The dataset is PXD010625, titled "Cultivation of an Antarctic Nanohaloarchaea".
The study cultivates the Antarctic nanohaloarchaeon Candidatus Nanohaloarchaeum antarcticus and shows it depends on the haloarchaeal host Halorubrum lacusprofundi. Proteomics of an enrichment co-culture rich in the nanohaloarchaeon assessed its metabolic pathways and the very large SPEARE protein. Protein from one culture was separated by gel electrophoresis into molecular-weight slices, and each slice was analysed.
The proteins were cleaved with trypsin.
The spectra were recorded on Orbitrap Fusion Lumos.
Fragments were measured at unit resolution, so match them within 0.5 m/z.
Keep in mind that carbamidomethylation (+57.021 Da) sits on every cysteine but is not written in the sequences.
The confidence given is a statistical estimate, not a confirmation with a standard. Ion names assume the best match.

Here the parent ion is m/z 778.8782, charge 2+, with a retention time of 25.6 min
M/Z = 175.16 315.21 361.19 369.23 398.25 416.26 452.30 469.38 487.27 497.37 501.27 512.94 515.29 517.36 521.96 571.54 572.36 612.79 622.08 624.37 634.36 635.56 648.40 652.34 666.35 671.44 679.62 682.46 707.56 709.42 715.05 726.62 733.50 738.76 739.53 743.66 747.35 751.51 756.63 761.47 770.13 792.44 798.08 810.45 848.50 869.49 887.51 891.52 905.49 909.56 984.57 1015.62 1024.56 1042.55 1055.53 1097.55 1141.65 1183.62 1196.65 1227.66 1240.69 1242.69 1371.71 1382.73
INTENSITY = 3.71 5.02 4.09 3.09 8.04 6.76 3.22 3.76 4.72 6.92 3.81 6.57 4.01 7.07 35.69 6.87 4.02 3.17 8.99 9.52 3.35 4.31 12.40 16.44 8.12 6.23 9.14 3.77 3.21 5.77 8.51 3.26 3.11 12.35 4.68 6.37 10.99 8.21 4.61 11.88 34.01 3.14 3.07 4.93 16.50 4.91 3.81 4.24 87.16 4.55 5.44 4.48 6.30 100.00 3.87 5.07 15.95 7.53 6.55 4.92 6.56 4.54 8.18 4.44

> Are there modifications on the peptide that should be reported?
None.

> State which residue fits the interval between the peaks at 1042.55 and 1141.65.
Taking the difference yields 99.10, in agreement with valine (V), residue mass 99.07.

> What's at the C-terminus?
Arginine, i.e. R.

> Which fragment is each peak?
| m/z | ion |
|---|---|
| 175.16 | y1 |
| 315.21 | b4 |
| 361.19 | y3 |
| 398.25 | b5-H2O |
| 416.26 | b5 |
| 487.27 | a6 |
| 497.37 | b6-H2O |
| 515.29 | b6 |
| 517.36 | y5 |
| 521.96 | y10++ |
| 571.54 | y11++ |
| 622.08 | y12++ |
| 624.37 | a7 |
| 634.36 | b7-H2O |
| 648.40 | y6 |
| 652.34 | b7 |
| 679.62 | y13++ |
| 709.42 | b8 |
| 715.05 | y14++ |
| 747.35 | y7 |
| 770.13 | p-H2O++ |
| 792.44 | b9-H2O |
| 810.45 | b9 |
| 848.50 | y8 |
| 887.51 | y9-H2O |
| 891.52 | b10-H2O |
| 905.49 | y9 |
| 909.56 | b10 |
| 1024.56 | y10-H2O |
| 1042.55 | y10 |
| 1097.55 | b12 |
| 1141.65 | y11 |
| 1196.65 | b13 |
| 1242.69 | y12 |
| 1382.73 | b15 |

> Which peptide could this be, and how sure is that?
1. AGADTVHGTVMGVGER: 0.99

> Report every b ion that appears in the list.
b4, b5, b6, b7, b8, b9, b10, b12, b13 and b15.

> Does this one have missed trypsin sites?
None present.

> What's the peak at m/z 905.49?
The signal at m/z 905.49 corresponds to y9, namely the last 9 residues (GTVMGVGER), charge 1+.